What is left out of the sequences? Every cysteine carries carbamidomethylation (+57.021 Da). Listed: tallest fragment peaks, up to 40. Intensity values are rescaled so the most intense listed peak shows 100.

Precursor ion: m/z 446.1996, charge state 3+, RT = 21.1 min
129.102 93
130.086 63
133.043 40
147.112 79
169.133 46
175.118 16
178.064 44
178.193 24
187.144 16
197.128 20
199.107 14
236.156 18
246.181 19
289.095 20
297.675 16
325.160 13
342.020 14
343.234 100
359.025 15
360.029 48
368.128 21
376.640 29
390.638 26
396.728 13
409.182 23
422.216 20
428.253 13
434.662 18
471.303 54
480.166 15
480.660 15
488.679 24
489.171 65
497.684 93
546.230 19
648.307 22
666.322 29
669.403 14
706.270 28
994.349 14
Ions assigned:
- 147.11: y1
- 246.18: y2
- 343.23: y3
- 289.10: b2
- 390.64: b6(2+)
- 994.35: b8
- 497.68: b8(2+)
- 129.10: y1-18
- 130.09: y1-17
- 488.68: b8-18(2+)
- 489.17: b8-17(2+)
- 133.04: a1
- 169.13: internal PV-28
- 197.13: internal PV
- 409.18: internal GHVD
Sequence: CQCHGHVDPVK
Match confidence: 99%
Chemical formula: C54H85N19O17S2 | Share of listed intensity explained: 57% | Bond coverage: 5 of 10 | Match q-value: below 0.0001

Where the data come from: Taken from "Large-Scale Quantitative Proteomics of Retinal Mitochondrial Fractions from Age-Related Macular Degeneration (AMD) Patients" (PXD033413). Material from Homo sapiens was analysed. The sample: material: retinal pigment epithelium, organelle-enriched fraction; clinical group: early AMD (Minnesota Grading System stage 2). The protease here was trypsin. Measurements were performed with Orbitrap Fusion Lumos as the instrument.